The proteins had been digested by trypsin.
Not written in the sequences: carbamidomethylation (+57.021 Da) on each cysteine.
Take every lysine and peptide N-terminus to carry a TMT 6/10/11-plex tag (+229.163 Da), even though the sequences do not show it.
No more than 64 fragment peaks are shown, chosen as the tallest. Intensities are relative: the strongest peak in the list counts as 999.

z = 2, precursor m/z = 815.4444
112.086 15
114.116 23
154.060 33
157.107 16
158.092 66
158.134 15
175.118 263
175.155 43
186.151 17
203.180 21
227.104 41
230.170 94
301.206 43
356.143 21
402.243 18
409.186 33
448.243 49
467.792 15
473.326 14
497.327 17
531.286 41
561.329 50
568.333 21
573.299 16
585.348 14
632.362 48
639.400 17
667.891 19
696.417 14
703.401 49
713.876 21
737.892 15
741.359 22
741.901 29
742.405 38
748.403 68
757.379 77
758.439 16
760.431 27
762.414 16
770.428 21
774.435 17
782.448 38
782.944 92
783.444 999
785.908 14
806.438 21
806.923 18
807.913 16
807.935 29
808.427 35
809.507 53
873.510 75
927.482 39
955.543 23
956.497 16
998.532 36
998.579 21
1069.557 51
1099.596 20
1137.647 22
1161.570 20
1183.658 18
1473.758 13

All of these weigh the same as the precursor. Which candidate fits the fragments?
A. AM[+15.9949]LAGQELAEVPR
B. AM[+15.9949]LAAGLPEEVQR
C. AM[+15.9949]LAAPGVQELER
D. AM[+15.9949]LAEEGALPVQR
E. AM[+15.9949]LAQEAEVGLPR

Final answer: B, AM[+15.9949]LAAGLPEEVQR. Compare the matched b and y ions: 7 for A, 15 for B, 9 for C, 8 for D and 8 for E.

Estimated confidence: 99%
Assigned peaks: 112.086 R-NH3 immonium; 157.107 y1-H2O; 158.092 y1-NH3; 175.118 y1; 230.170 cleaved tag; 301.206 b1; 356.143 int. PEE; 402.243 y3; 448.243 b2; 497.327 b3-CH4SO; 531.286 y4; 561.329 b3; 632.362 b4; 639.400 b5-CH4SO; 696.417 b6-CH4SO; 703.401 b5; 742.405 b6-H2O; 757.379 y6; 760.431 b6; 783.444 precursor-CH4SO++; 806.438 precursor-H2O++; 806.923 precursor-NH3++; 809.507 b7-CH4SO; 873.510 b7; 927.482 y8; 998.532 y9; 1069.557 y10; 1099.596 b9